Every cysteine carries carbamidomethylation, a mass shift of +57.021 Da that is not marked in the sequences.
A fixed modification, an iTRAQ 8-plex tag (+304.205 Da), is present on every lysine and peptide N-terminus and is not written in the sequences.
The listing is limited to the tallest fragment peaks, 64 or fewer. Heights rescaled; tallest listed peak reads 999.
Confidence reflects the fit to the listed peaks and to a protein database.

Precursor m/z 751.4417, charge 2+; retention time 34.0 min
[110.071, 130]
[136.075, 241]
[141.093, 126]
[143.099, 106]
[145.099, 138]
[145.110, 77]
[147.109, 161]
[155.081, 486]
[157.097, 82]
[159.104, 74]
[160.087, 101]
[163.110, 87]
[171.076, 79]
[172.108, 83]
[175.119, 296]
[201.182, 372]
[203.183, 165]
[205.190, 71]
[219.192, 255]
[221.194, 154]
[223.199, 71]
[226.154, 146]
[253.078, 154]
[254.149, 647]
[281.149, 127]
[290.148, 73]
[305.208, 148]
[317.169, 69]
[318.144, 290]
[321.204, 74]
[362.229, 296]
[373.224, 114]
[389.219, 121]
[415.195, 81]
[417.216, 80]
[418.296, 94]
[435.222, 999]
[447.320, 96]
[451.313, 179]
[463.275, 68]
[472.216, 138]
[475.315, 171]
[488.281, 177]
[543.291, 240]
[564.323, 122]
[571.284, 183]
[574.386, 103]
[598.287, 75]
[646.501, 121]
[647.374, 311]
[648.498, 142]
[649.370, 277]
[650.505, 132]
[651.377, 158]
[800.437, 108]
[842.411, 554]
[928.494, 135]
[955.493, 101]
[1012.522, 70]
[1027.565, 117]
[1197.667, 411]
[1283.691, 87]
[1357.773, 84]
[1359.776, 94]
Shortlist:
#1 GLVQGVQAAAQR (prob. 90%)
Modifications: only the fixed ones
Chemical formula: C57[13C]7H112N21[15N]O19
Precursor error: +0.6 ppm
Explained intensity: 9%
Backbone bonds with an ion: 4 of 11
Residues the ladder does not order: G1-L2, G5-Q11
Marked peaks: 175.119 y1 +R | 800.437 y8 | 928.494 y9 +Q | 1027.565 y10 +V | 475.315 b2 +GL | 574.386 b3 +V | 447.320 a2

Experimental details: The sample is from Penaeus vannamei. The sample: material: hepatopancreas; treatment: white spot syndrome virus infection; time: 12 h post infection. Proteins were digested with trypsin. The measurements were made on Q Exactive HF.